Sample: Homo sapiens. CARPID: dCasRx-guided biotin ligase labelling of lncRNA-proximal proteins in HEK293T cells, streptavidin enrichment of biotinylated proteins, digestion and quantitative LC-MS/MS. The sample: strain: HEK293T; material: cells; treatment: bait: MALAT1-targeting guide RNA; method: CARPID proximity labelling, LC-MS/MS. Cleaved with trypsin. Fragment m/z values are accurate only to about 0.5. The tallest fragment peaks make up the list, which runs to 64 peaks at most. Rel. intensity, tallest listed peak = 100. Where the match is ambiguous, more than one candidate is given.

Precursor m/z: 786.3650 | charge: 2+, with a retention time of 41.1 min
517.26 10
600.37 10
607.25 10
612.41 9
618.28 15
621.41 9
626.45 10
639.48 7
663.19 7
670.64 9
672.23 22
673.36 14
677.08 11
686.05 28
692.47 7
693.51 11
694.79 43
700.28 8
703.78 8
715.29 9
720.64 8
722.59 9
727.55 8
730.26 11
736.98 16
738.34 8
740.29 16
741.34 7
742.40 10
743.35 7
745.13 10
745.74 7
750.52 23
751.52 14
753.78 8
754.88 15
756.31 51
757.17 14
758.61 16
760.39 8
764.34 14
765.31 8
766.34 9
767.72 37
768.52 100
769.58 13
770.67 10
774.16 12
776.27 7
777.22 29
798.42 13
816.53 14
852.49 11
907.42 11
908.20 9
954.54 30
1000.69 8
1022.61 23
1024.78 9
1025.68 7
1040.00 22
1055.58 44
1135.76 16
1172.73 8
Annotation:
ion	m/z
y7	756.31
y9	954.54
y10	1055.58
b5	517.26
b6	618.28
b7	715.29
b8	816.53
b10	1000.69
b12	1172.73
b6-H2O	600.37
b8-H2O	798.42
y7 iso1	757.17
Leading candidate: TAESQTPTPSATSFF
Reliability: probable
Elemental formula: C69H102N16O26 | Theoretical neutral mass: 1570.7151 Da | Mass error: +0.2 ppm | Intensity explained: 23% | Bond coverage: 6 of 14 | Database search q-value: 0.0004 | Taxon: Homo sapiens | Precursor neutral mass: 1570.715 Da